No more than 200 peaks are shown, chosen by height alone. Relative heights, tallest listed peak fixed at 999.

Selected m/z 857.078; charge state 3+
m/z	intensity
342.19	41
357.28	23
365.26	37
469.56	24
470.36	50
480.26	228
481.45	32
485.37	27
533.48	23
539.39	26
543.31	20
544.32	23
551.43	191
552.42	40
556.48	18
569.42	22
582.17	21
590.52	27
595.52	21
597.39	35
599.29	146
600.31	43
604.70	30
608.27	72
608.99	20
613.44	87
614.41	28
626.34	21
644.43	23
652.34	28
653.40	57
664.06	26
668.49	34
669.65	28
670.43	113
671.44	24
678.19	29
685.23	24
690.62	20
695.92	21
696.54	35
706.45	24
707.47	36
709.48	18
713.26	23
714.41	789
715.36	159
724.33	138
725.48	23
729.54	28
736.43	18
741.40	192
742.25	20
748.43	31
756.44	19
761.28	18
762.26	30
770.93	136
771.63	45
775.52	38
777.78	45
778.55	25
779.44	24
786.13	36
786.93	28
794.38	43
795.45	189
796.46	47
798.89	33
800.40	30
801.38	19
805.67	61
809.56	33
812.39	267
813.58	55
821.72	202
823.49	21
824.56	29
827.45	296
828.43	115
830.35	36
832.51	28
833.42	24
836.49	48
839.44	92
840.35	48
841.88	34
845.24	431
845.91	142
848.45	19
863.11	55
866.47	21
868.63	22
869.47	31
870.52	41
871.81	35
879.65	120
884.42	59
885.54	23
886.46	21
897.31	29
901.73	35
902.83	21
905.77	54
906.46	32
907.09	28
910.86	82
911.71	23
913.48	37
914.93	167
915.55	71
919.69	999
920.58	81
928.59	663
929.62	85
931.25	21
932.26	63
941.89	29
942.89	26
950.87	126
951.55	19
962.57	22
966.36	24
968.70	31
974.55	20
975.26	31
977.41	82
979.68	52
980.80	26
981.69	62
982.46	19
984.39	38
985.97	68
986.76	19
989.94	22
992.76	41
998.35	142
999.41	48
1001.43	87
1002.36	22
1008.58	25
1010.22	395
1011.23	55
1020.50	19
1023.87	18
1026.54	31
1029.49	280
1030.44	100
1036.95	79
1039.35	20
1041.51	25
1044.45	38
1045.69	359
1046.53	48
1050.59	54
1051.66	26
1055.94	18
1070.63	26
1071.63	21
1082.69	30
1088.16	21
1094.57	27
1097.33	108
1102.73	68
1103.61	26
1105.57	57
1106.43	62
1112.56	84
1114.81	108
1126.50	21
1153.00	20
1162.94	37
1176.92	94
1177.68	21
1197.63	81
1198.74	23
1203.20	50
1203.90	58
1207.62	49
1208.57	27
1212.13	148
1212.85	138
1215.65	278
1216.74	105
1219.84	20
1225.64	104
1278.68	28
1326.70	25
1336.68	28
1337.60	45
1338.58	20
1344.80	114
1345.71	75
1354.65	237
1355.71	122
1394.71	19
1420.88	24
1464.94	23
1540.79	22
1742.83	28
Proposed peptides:
- NNLQEAAAGENLEWTTLYADFAK, 0.99
Mods: none | Chemical formula: C114H169N29O39 | Monoisotopic mass: 2568.2132 Da | Backbone bonds with an ion: 19 of 22 | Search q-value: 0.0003 | Neutral mass: 2568.212 Da | Stretches of unproven order: N1-L3, Q4-E5
What each peak is: y3 +FAK = 365.26; y4 +D = 480.26; y5 +A = 551.43; y6 +Y = 714.41; y7 +L = 827.45; y9 +TT = 1029.49; y10 +W = 1215.65; y11 +E = 1344.80; y15++ = 879.65; y16++ +A = 914.93; y17++ +A = 950.87; y20++ +QEA = 1114.81; b3 +NNL = 342.19; b5 +QE = 599.29; b6 +A = 670.43; b7 +A = 741.40; b8 +A = 812.39; b9 +G = 869.47; b10 +E = 998.35; b11 +N = 1112.56; b12 +L = 1225.64; b12++ = 613.44; b13 +E = 1354.65; b14 +W = 1540.79; b14++ = 770.93; b15++ +T = 821.72; b16 +T = 1742.83; b18++ +LY = 1010.22; b19++ +A = 1045.69; b21++ +DF = 1176.92; b22++ +A = 1212.13; y10-H2O = 1197.63; b6-H2O = 652.34; b7-NH3 = 724.33; b8-H2O = 794.38; b8-NH3 = 795.45; b17-H2O++ = 919.69; y8 or b17++ = 928.59; y4 isotope = 481.45; y5 isotope = 552.42; b5 isotope = 600.31; b6 isotope = 671.44; y6 isotope = 715.36; b7-NH3 isotope = 725.48; b7 isotope = 742.25; b8-NH3 isotope = 796.46; b8 isotope = 813.58; y7 isotope = 828.43; b10 isotope = 999.41; y9 isotope = 1030.44; y10-H2O isotope = 1198.74; y10 isotope = 1216.74; y11 isotope = 1345.71; b13 isotope = 1355.71

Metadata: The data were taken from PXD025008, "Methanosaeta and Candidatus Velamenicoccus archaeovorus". Sample conditions: run type: fraction series; organism: Methanosaeta and Candidatus Velamenicoccus archaeovorus (enrichment culture); material: cells; medium: methanogenic medium with limonene as carbon source; fraction: gel slice 10. Protease for the digest: trypsin. Fragment spectra were generated by CID and measured on LTQ Orbitrap Velos. Low-resolution MS/MS; allow 0.5 m/z on fragment masses.